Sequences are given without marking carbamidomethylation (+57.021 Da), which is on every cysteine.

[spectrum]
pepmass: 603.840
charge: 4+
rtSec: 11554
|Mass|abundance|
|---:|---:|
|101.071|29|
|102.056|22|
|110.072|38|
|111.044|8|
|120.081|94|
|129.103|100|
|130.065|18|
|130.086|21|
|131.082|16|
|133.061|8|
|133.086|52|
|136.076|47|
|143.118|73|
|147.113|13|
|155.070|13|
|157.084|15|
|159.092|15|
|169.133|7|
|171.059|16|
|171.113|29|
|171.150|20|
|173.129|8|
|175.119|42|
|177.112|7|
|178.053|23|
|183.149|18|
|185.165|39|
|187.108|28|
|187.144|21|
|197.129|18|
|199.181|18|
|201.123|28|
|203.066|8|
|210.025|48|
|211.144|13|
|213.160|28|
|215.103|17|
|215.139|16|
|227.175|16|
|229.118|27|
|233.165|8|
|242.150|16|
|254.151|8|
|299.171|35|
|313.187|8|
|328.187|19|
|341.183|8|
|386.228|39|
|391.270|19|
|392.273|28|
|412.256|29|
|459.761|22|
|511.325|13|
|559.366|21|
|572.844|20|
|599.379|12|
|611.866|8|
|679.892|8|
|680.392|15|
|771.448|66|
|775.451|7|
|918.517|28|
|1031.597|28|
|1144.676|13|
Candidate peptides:
* VAQLVIDSDLDVLLFPDKKQR, 90%
Modified residues: none
Monoisotopic mass: 2411.3424 Da
Matched intensity: 40%
Protein match: Gasdermin-D (GSDMD, P57764)
Protein positions: 218-238
Precursor neutral mass: 2411.331 Da
Peak labels: 101.071 imm(Q) | 120.081 imm(F) | 143.118 a2 | 171.113 b2 | 175.119 y1 | 299.171 b3 | 313.187 int(AQL) | 328.187 int(VID) | 341.183 int(PDK) | 386.228 y6(2+) | 412.256 b4 | 459.761 y7(2+) | 511.325 b5 | 559.366 y4 | 572.844 y9(2+) | 679.892 y11(2+) | 771.448 y6 | 918.517 y7 | 1031.597 y8 | 1144.676 y9

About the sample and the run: Sample species: Homo sapiens. The study maps proteome changes in primary human peripheral blood mononuclear cells after inflammatory stimulation and after additional treatment with the anti-inflammatory drug dexamethasone. This dataset holds only the cytoplasmic protein fractions of stimulated, dexamethasone-treated cells from three donors, each measured in several runs. Experimental condition: material: peripheral blood mononuclear cells; treatment: inflammatory stimulation plus dexamethasone; extract: cytoplasmic proteins. Enzymatic digestion was performed using trypsin. Fragmentation type: HCD.